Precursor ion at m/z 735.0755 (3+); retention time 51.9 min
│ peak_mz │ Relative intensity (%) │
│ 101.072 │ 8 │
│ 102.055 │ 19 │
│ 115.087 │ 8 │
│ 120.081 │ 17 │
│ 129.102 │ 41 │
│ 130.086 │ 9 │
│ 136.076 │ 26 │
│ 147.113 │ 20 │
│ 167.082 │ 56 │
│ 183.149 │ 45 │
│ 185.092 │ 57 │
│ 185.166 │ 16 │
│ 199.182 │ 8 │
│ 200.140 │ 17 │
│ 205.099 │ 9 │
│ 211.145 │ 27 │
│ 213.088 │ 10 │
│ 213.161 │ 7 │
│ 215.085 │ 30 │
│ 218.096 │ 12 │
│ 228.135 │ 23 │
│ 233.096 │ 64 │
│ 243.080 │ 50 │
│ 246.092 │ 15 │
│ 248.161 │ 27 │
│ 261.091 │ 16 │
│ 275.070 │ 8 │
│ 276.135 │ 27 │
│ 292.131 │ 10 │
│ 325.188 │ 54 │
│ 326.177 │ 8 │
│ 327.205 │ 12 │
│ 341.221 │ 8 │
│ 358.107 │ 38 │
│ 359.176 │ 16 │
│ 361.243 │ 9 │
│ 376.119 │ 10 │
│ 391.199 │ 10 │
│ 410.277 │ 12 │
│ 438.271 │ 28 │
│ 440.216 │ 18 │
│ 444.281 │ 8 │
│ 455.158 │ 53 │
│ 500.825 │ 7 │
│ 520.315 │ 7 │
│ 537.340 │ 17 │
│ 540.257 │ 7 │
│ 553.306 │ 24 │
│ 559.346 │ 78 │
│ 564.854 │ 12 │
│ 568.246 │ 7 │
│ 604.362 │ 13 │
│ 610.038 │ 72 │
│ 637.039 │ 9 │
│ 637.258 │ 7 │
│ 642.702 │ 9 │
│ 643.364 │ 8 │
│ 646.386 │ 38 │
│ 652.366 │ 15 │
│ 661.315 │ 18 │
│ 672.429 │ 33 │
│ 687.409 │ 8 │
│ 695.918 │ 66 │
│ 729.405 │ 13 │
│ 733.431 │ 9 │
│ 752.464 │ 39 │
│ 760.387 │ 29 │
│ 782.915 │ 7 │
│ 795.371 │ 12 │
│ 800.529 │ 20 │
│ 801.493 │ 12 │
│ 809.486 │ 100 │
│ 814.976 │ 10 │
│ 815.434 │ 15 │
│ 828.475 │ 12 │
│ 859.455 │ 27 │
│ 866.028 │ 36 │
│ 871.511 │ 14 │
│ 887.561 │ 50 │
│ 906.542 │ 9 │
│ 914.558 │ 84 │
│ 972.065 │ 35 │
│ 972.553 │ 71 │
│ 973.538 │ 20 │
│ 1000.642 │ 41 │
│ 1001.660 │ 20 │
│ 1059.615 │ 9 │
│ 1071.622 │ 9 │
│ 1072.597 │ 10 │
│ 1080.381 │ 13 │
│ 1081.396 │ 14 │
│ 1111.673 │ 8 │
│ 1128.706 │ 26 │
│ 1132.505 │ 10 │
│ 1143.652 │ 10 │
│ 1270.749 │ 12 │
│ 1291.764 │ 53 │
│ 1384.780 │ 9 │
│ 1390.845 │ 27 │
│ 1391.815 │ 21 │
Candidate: EMDPLNIVYQLSKLPTLTK [99%]
Molecular formula: C100H167N23O30S; Monoisotopic mass: 2202.1970 Da; Error: +3.5 ppm; Share of listed intensity explained: 69%; Protein: Uncharacterized protein (MMP0883, Q6LYV4); Species: Methanococcus maripaludis; Observed mass: 2202.205 Da; Residues the ladder does not order: E1-M2, P15-T16
Fragment annotation: 101.072 -> immonium Q | 102.055 -> a1+ | 129.102 -> y1-H2O+ | 130.086 -> y1-NH3+ | 136.076 -> immonium Y | 147.113 -> y1+ | 183.149 -> int. PL-CO | 185.092 -> int. DP-CO | 185.166 -> int. IV-CO | 200.140 -> int. LN-CO | 211.145 -> int. PL | 213.088 -> int. DP | 213.161 -> int. IV | 228.135 -> int. LN | 233.096 -> a2+ | 243.080 -> b2-H2O+ | 248.161 -> y2+ | 261.091 -> b2+ | 292.131 -> int. YQ | 325.188 -> int. PLN | 327.205 -> int. NIV | 341.221 -> int. LNI | 358.107 -> b3-H2O+ | 361.243 -> y3+ | 376.119 -> b3+ | 391.199 -> int. VYQ | 438.271 -> int. PLNI | 440.216 -> int. DPLN | 444.281 -> y8++ | 455.158 -> b4-H2O+ | 500.825 -> y9++ | 537.340 -> int. PLNIV | 559.346 -> y5+ | 564.854 -> y10++ | 568.246 -> b5-H2O+ | 610.038 -> y16+++ | 646.386 -> y11++ | 672.429 -> y6+ | 687.409 -> y12-NH3++ | 695.918 -> y12++ | 729.405 -> parent-NH3+++ | 752.464 -> y13++ | 795.371 -> b7-H2O+ | 800.529 -> y7+ | 809.486 -> y14++ | 866.028 -> y15++ | 887.561 -> y8+ | 914.558 -> y16++ | 972.065 -> y17++ | 1000.642 -> y9+ | 1111.673 -> y10-NH3+ | 1128.706 -> y10+ | 1291.764 -> y11+ | 1390.845 -> y12+

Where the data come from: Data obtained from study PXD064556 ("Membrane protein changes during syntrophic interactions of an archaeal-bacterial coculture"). The study's record names Nitratidesulfovibrio vulgaris str. Hildenborough and Methanococcus maripaludis S2. Recorded for this sample: treatment: monoculture; material: whole cells; medium: CCMA medium, anaerobic, 37 °C; time: stationary phase. Enzymatic digestion was performed using trypsin. Spectra from Orbitrap Exploris 480, fragmentation method HCD.